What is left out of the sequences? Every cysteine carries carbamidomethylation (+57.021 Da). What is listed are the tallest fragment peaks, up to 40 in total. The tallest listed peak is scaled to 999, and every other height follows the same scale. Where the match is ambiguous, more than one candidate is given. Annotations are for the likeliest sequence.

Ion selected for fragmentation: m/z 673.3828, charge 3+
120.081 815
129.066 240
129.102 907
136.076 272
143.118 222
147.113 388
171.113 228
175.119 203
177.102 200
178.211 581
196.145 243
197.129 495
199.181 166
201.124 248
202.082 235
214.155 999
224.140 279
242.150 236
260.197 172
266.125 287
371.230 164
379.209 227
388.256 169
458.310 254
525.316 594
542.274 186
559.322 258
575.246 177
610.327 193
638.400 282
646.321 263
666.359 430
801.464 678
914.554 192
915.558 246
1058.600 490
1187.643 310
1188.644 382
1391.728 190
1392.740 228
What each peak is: -
Match: none found
Observed mass: 2017.127 Da

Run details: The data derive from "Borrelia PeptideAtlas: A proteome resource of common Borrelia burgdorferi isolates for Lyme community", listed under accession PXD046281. Sample organism: Borreliella burgdorferi. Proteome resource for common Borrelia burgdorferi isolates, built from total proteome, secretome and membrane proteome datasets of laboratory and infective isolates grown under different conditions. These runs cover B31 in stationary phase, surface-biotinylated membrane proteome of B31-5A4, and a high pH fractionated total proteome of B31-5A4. Sample details: run type: fraction series; strain: B31-5A4; extract: total proteome, high pH reversed-phase fractionation; fraction: fraction 10.